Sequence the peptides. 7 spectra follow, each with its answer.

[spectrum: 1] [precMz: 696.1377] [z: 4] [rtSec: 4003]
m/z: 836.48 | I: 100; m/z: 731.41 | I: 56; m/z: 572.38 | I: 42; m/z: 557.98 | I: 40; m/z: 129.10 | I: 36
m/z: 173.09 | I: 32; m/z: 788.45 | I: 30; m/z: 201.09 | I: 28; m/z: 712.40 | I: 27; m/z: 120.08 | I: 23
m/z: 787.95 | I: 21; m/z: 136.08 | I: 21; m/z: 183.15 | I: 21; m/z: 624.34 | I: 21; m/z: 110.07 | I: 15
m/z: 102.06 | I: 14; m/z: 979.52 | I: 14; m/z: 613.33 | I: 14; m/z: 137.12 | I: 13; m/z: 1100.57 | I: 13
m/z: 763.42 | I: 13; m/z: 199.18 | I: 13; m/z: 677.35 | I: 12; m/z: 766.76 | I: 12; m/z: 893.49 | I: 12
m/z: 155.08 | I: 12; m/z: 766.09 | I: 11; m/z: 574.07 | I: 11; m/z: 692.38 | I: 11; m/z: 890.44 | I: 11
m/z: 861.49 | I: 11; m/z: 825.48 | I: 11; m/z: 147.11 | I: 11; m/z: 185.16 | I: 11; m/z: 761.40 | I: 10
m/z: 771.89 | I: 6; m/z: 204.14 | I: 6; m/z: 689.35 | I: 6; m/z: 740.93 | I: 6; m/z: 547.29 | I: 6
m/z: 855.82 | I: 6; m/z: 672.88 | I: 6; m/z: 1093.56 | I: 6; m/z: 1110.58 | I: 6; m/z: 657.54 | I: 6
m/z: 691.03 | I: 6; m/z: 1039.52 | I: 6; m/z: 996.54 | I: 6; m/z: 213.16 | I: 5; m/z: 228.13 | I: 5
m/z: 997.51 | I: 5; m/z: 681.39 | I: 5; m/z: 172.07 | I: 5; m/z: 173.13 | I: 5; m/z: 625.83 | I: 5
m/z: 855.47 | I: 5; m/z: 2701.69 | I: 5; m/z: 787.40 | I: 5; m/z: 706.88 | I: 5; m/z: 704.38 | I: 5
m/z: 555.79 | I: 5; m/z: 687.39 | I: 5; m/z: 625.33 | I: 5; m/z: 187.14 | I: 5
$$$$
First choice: AENGKLVINGNPITIFQERDPSKIK
Probability correct: 90%
Other candidates: none in contention
Fragment ions: {"y1": 147.11, "y5": 572.38, "y10^2+": 624.34, "y12^2+": 731.41, "y13^2+": 787.95, "y14^2+": 836.48, "y14^3+": 557.98, "y15^2+": 893.49, "b2": 201.09, "b6": 613.33, "b7": 712.40, "b8": 825.48, "b10": 996.54, "b11": 1110.58, "b11^2+": 555.79, "y1-H2O": 129.10, "b10-NH3": 979.52, "b11-NH3": 1093.56, "b11-NH3^2+": 547.29, "a2": 173.09, "internal NG": 172.07, "internal LV-CO": 185.16, "internal LV": 213.16, "internal IN": 228.13, "immonium E": 102.06, "immonium F": 120.08}

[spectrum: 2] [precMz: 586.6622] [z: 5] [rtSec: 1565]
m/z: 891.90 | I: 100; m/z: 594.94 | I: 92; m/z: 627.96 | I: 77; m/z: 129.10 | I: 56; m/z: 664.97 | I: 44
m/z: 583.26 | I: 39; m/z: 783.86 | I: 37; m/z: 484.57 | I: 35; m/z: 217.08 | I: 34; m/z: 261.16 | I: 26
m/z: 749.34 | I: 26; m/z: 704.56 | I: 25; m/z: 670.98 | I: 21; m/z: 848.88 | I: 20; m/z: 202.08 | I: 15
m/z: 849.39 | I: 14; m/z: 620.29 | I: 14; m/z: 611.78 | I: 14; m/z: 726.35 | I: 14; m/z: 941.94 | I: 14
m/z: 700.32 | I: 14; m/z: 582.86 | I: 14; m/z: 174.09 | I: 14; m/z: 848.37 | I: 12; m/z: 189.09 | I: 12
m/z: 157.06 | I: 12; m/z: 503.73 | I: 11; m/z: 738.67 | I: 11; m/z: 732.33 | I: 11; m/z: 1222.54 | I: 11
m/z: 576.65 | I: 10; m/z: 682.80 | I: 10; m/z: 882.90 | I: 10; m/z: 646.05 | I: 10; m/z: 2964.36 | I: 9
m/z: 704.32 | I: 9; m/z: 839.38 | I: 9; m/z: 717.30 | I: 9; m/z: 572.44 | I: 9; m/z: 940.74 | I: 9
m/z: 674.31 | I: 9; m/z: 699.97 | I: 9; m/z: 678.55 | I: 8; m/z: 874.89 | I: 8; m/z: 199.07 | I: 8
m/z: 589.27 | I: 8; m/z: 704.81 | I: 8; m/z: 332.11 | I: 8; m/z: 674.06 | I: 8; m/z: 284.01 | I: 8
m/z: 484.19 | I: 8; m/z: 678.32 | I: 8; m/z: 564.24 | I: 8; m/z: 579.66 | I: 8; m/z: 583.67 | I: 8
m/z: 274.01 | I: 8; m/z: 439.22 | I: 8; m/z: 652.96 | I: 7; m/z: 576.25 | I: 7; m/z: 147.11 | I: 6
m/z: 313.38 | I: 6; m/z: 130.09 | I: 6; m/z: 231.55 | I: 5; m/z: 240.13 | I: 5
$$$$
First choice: NSEKEQDSEVSEDTKSEEKETEENK isolated at M+1
Probability correct: 90%
Other candidates: none in contention
Fragment ions: {"y1": 147.11, "y2": 261.16, "y5": 620.29, "y6": 749.34, "y7^2+": 439.22, "y8^2+": 503.73, "y10": 1222.54, "y10^2+": 611.78, "y12^2+": 726.35, "y12^3+": 484.57, "y13^2+": 783.86, "y14^2+": 848.37, "y15^2+": 891.90, "y15^3+": 594.94, "y16^3+": 627.96, "y17^3+": 670.98, "y18^3+": 699.97, "b2": 202.08, "y1-H2O": 129.10, "y1-NH3": 130.09, "y14-H2O^2+": 839.38, "y15-H2O^2+": 882.90, "a2": 174.09, "prec-H2O^5+": 582.86, "internal SE-CO": 189.09, "internal SE-H2O": 199.07, "internal SE": 217.08, "internal DSE": 332.11}

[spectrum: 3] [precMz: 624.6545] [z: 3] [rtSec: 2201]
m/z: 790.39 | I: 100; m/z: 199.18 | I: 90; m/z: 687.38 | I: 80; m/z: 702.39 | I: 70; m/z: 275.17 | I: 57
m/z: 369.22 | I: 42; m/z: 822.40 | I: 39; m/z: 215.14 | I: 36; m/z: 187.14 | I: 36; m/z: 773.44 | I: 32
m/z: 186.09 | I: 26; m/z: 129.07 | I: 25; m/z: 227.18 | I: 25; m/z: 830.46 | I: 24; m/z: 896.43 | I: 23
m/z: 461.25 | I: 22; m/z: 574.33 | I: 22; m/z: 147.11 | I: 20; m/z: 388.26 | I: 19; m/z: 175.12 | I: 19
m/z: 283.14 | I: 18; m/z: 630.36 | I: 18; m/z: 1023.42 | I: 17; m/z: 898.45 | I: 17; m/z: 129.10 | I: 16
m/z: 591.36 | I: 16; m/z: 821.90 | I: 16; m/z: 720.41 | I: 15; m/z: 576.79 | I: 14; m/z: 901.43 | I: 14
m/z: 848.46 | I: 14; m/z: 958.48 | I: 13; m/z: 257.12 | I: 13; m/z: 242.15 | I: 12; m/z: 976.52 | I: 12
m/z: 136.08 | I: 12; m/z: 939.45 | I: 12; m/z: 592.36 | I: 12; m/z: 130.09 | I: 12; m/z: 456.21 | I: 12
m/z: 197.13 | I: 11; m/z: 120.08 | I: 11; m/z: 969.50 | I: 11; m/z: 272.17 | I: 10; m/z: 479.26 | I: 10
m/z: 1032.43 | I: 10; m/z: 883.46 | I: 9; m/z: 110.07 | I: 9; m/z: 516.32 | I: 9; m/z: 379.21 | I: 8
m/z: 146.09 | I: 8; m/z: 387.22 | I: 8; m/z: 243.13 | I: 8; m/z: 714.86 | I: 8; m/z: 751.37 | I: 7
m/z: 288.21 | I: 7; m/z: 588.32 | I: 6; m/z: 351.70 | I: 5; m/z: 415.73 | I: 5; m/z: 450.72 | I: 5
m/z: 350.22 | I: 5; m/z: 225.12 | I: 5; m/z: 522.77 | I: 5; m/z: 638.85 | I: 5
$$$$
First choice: [Carbamyl]-EIVLTQIGQC[Carbamidomethyl]GNQIGAK
Probability correct: 90%
Other candidates: none in contention
Fragment ions: {"y1": 147.11, "y3": 275.17, "y4": 388.26, "y5": 516.32, "y6": 630.36, "y7": 687.38, "y1-H2O": 129.10, "y1-NH3": 130.09}

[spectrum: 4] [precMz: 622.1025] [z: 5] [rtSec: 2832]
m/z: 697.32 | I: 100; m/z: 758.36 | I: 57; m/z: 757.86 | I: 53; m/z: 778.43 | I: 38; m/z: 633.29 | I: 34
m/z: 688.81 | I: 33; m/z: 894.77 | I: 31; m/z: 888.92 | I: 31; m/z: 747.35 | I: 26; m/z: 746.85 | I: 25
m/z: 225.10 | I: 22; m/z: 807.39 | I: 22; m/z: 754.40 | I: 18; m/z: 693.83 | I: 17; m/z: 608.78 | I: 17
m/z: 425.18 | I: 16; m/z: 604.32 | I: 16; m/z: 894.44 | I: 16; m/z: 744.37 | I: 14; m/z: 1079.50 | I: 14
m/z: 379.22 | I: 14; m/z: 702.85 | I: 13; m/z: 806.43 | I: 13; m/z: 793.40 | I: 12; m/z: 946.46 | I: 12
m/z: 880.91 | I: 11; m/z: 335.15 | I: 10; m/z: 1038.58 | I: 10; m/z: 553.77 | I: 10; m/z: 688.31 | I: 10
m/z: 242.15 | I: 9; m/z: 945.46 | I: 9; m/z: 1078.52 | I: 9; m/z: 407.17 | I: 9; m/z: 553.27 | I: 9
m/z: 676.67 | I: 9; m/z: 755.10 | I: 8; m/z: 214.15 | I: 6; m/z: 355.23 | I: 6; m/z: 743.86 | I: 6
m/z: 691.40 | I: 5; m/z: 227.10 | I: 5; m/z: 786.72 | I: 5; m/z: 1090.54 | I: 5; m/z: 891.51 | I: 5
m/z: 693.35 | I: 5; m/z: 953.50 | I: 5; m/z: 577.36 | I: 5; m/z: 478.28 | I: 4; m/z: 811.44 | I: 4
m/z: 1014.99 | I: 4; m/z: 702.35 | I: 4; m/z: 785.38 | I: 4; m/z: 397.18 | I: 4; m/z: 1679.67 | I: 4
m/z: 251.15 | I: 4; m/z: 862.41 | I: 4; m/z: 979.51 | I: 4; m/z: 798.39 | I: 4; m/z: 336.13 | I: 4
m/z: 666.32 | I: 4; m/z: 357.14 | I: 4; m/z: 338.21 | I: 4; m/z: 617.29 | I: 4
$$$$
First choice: AESHPEVSIEHLGQVVQC[Carbamidomethyl]SREEGLVC[Carbamidomethyl]R isolated at M+1
Probability correct: 90%
Other candidates: none in contention
Fragment ions: {"y2": 335.15, "y5": 604.32, "y7": 862.41, "y9^2+": 553.27, "y10^2+": 633.29, "y11^2+": 697.32, "y12^2+": 746.85, "y15^2+": 888.92, "y16^2+": 945.46, "y18^2+": 1078.52, "y23^3+": 894.44, "b4": 425.18, "b10": 1079.50, "b11^2+": 608.78, "b13^2+": 693.83, "b14^2+": 757.86, "b15^2+": 807.39, "y11-H2O^2+": 688.31, "y11-NH3^2+": 688.81, "b4-H2O": 407.17, "b15-H2O^2+": 798.39, "a4": 397.18, "internal SH": 225.10, "internal PE": 227.10, "internal HL": 251.15, "y9^2+ isotope": 553.77, "y12^2+ isotope": 747.35, "b14^2+ isotope": 758.36, "y23^3+ isotope": 894.77}

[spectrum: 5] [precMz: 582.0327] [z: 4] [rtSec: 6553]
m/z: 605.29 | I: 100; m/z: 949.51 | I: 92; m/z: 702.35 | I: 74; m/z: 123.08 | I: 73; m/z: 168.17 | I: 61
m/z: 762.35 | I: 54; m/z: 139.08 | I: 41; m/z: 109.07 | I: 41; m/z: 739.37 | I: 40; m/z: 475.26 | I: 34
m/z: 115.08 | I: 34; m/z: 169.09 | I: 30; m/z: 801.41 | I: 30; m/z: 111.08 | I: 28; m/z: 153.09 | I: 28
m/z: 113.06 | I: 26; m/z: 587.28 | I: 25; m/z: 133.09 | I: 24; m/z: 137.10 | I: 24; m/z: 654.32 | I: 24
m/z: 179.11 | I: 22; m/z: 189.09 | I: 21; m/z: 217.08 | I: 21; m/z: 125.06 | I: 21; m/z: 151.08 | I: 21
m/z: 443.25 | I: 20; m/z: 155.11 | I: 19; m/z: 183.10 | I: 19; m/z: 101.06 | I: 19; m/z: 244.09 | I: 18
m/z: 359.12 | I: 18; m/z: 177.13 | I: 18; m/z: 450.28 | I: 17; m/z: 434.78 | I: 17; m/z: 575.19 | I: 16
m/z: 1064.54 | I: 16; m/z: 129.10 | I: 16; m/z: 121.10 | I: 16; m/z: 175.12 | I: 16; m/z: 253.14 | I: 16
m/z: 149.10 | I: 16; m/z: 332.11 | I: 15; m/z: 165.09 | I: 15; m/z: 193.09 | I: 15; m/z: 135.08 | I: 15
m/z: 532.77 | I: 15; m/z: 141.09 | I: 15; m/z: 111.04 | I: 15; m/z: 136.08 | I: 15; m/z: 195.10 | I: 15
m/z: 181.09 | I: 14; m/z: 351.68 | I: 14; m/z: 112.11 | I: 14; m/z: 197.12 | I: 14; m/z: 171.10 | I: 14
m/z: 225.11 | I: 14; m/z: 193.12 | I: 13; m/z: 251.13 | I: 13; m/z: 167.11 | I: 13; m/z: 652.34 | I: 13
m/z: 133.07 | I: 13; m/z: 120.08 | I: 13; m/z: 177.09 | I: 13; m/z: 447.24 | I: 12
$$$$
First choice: KPTYDPVSEDQDPLSSDFKR isolated at M+1
Probability correct: 90%
Other candidates: none in contention
Fragment ions: {"y1": 175.12, "y3": 450.28, "y5": 652.34, "y6": 739.37, "y8": 949.51, "y8^2+": 475.26, "y9": 1064.54, "y9^2+": 532.77, "y11^2+": 654.32, "y13^2+": 762.35, "b5": 605.29, "b6": 702.35, "b6^2+": 351.68, "b7": 801.41, "b5-H2O": 587.28, "internal SED": 332.11, "internal DQD": 359.12, "immonium F": 120.08, "immonium Y": 136.08}

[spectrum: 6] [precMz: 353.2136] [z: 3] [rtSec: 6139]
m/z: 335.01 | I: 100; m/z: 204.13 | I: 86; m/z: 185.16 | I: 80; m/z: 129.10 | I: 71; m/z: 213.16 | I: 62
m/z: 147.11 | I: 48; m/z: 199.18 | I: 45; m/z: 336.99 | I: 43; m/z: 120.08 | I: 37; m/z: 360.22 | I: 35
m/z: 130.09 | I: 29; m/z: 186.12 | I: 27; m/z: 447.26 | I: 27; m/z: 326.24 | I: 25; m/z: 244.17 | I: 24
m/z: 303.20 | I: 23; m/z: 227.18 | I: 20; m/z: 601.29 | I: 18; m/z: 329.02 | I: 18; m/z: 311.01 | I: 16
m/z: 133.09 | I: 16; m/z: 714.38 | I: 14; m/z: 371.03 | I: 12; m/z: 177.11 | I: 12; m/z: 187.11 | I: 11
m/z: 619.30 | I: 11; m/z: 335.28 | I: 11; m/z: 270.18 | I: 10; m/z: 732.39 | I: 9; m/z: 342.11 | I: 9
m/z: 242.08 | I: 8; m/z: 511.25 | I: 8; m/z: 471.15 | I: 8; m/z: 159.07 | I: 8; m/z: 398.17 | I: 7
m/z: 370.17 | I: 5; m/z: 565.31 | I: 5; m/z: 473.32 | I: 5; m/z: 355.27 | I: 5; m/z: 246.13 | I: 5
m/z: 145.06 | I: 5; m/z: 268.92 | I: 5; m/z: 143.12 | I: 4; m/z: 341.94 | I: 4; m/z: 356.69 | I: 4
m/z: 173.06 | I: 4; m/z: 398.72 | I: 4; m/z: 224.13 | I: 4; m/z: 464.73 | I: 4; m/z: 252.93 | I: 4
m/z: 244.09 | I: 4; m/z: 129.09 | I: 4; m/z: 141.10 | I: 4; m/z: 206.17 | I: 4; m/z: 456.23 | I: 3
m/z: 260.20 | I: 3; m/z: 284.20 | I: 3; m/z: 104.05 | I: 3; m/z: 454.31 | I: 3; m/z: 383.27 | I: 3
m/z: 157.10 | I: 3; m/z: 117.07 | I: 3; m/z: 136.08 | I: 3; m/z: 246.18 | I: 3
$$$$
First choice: VIILGDSGVGK
Probability correct: 99%
Other candidates: none in contention
Fragment ions: {"y1": 147.11, "y2": 204.13, "y3": 303.20, "y4": 360.22, "y5": 447.26, "y5^2+": 224.13, "y7": 619.30, "y8": 732.39, "b2": 213.16, "b3": 326.24, "y1-H2O": 129.10, "y1-NH3": 130.09, "y2-H2O": 186.12, "y2-NH3": 187.11, "y7-H2O": 601.29, "y8-H2O": 714.38, "a2": 185.16, "internal SG-CO": 117.07, "internal SG": 145.06, "internal GV": 157.10, "internal GD": 173.06, "internal II-CO": 199.18, "internal II": 227.18, "internal ILG": 284.20}

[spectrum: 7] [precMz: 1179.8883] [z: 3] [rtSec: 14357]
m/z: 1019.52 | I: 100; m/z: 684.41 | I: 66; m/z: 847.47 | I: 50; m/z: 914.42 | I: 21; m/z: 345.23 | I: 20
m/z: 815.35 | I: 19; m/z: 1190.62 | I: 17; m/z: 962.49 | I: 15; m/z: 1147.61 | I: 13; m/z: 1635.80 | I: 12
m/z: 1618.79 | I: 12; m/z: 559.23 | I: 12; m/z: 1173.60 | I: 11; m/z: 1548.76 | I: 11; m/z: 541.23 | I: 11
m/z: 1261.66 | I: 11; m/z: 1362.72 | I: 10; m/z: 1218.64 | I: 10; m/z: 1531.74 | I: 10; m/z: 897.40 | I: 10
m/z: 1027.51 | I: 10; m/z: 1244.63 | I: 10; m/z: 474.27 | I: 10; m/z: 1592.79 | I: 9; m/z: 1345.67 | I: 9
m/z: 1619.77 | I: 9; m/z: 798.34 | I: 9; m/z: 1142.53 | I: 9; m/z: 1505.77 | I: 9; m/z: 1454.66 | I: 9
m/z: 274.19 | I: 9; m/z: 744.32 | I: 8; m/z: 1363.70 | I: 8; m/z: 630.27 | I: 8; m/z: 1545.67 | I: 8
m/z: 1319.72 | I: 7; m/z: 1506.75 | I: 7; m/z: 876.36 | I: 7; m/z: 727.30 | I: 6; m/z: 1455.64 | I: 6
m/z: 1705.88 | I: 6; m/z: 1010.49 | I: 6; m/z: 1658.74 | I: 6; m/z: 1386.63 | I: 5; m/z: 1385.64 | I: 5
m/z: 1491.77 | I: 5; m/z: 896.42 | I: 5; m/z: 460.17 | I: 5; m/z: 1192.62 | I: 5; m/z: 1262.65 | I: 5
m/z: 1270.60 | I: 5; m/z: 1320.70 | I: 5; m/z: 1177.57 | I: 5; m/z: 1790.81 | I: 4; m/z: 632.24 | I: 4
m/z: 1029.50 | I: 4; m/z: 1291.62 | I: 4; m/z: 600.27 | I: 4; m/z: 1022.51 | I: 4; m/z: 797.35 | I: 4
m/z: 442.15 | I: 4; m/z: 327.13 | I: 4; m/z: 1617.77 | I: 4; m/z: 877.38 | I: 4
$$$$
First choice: AEGSDVANAVLDGADC[Carbamidomethyl]IMLSGETAK[Carbamyl]GDYPLEAVR
Probability correct: 99%
Other candidates: none in contention
Fragment ions: {"y2": 274.19, "y3": 345.23, "y4": 474.27, "y6": 684.41, "y7": 847.47, "y8": 962.49, "y9": 1019.52, "y10": 1190.62, "y11": 1261.66, "y12": 1362.72, "y13": 1491.77, "y14": 1548.76, "y15": 1635.80, "b5": 460.17, "b6": 559.23, "b7": 630.27, "b8": 744.32, "b9": 815.35, "b10": 914.42, "b11": 1027.51, "b12": 1142.53, "b14": 1270.60, "b15": 1385.64, "b16": 1545.67, "b17": 1658.74, "y10-NH3": 1173.60, "y11-NH3": 1244.63, "y12-NH3": 1345.67, "y14-NH3": 1531.74, "y15-H2O": 1617.77, "y15-NH3": 1618.79, "b4-H2O": 327.13, "b5-H2O": 442.15, "b6-H2O": 541.23, "b8-NH3": 727.30, "b9-H2O": 797.35, "b9-NH3": 798.34, "b10-H2O": 896.42, "b10-NH3": 897.40, "b11-NH3": 1010.49}

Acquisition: The sample was prepared from Homo sapiens. The digest was prepared with trypsin. Fragment ions were generated by HCD.